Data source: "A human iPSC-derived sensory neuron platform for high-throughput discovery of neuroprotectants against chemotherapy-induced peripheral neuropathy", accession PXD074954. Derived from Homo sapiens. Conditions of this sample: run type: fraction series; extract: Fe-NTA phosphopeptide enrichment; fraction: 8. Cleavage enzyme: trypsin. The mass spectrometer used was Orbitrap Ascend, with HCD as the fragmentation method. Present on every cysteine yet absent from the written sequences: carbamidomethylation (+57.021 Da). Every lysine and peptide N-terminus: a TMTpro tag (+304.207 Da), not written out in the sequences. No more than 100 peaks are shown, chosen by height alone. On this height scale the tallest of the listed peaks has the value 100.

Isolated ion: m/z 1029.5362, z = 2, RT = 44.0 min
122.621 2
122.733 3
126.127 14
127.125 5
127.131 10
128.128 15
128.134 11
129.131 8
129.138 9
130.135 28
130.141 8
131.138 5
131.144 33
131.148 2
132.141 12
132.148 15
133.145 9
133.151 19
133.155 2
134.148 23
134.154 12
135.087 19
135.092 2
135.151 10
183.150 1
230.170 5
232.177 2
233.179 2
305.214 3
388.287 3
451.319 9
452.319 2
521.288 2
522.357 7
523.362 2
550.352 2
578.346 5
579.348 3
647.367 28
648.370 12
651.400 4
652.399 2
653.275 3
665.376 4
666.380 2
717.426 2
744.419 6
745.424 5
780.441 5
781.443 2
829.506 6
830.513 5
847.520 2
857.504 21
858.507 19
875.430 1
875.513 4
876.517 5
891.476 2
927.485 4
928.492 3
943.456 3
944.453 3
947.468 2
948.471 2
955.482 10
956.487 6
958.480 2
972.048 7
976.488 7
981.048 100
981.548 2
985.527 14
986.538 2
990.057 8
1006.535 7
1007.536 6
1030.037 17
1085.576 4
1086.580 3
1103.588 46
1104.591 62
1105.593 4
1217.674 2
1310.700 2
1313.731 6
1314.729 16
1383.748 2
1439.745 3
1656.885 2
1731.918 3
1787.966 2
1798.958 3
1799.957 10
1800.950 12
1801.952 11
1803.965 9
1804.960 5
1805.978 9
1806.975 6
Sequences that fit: no peptide assigned
Neutral mass: 2057.058 Da